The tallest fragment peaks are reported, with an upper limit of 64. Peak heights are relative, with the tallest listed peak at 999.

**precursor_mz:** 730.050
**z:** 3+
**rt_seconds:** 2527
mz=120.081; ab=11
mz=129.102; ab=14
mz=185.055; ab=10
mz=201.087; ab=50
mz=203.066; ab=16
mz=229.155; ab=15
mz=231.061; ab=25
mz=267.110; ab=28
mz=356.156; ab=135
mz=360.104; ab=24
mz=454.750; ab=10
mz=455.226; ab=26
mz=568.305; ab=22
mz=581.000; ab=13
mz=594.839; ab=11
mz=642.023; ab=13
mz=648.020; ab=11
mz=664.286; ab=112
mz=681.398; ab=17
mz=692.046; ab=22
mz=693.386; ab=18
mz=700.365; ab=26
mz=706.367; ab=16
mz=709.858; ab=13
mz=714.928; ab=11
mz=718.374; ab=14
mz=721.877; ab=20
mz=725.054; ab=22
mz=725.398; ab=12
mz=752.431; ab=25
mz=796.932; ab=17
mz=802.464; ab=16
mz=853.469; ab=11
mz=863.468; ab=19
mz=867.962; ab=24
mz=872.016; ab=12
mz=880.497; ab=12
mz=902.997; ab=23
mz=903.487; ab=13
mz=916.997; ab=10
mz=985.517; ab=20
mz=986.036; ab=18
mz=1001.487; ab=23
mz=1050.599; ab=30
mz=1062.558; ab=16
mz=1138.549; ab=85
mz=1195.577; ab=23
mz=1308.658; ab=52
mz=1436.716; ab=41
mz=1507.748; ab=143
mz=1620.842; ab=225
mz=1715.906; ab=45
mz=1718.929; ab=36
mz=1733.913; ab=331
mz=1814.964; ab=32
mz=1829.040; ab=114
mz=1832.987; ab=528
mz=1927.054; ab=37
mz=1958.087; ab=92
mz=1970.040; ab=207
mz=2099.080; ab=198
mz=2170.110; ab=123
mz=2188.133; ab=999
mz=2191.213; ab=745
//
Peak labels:
y3 +HEA 356.156
y4 +V 455.226
y5 +L 568.305
y6 +I 681.398
y7 +A 752.431
y8 +Q 880.497
y10 +GL 1050.599
y13++ +KLH 714.928
y17 1829.040
y18 +E 1958.087
b2 +DD 231.061
b3 +E 360.104
b9 1001.487
b10 +H 1138.549
b11 +G 1195.577
b12 +L 1308.658
b13 +Q 1436.716
b14 +A 1507.748
b15 +I 1620.842
b16 +L 1733.913
b17 +V 1832.987
b17++ 916.997
b18 +H 1970.040
b18++ 985.517
b19 +E 2099.080
y2-H2O 201.087
y8-NH3 863.468
b13-H2O++ 709.858
b16-H2O 1715.906
b17-H2O 1814.964
a2 203.066
p 2188.133
int HE 267.110
Interpretation: DDESGQKKLHGLQAILVHEA
Conf.: very high
Elemental formula: C94H154N28O32
Theoretical neutral mass: 2187.1284 Da
Cleavages seen: 14 of 19
Protein's organism: Homo sapiens

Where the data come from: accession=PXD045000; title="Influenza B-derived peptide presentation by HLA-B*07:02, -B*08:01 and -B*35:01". The sample derives from Homo sapiens. Experimental condition: strain: C1R.B*07:02; material: B-lymphoblastoid cells; genotype: transfected with HLA-B*07:02; treatment: uninfected; extract: HLA class I peptides immunopurified with W6/32 antibody; fraction: pool 3. Enzyme: none (no digestion step). Run on Q Exactive.